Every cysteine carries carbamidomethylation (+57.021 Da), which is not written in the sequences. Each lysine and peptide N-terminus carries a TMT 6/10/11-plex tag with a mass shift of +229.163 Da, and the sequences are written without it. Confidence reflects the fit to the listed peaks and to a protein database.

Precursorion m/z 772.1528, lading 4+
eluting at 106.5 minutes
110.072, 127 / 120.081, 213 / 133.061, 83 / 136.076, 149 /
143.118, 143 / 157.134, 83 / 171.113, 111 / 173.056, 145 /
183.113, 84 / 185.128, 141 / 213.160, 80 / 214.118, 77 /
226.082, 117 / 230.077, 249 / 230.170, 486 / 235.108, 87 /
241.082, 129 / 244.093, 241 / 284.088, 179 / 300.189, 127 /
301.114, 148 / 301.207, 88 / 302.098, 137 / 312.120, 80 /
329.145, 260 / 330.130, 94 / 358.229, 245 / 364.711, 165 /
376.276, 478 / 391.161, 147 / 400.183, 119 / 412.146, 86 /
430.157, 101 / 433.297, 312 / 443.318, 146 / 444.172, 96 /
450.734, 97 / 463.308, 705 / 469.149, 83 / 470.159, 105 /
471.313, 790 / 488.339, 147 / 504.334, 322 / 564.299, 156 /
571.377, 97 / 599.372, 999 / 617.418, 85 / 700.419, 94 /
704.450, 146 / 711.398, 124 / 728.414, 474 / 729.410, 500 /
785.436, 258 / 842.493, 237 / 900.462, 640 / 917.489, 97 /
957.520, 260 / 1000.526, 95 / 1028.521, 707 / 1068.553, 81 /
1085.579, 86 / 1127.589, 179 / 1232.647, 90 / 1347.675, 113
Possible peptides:
  AGLQEGDQVLAVNDVDFQDIEHSK (almost certain, 99%)
PTMs: only the fixed ones; Elemental formula: C128[13C]8H215N33[15N]2O46; Precursor error: +1.7 ppm; Share of listed intensity explained: 80%; Backbone bonds with an ion: 17 of 23; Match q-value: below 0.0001; Taxon: Homo sapiens; Precursor neutral mass: 3084.582 Da
Ion assignments:
- imm H, 110.072
- imm F, 120.081
- internal-GL-CO, 143.118
- internal-LA-CO, 157.134
- internal-GL, 171.113
- internal-GD, 173.056
- internal-LA, 185.128
- internal-VL, 213.160
- internal-VN, 214.118
- internal-ND, 230.077
- whole tag, 230.170
- internal-DQ, 244.093
- internal-EGD-H2O, 284.088
- internal-GDQ, 301.114
- b1, 301.207
- internal-EGD, 302.098
- internal-VND, 329.145
- internal-DVD, 330.130
- b2, 358.229
- y1, 376.276
- internal-DFQ, 391.161
- internal-GDQV, 400.183
- internal-QEGD, 430.157
- a3, 443.318
- internal-NDVD, 444.172
- y2, 463.308
- b3, 471.313
- a4, 571.377
- b4, 599.372
- a5, 700.419
- y4-H2O, 711.398
- b5, 728.414
- y4, 729.410
- b6, 785.436
- y5, 842.493
- b7, 900.462
- y6, 957.520
- a8, 1000.526
- b8, 1028.521
- y7-NH3, 1068.553
- y7, 1085.579
- b9, 1127.589
- y8, 1232.647
- y9, 1347.675

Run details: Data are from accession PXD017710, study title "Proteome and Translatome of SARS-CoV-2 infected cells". Sample: Homo sapiens. Recorded for this sample: run type: fraction series; material: cells; fraction: 2. Digest: trypsin. The fragmentation method was HCD, and the measurements were made on Q Exactive HF.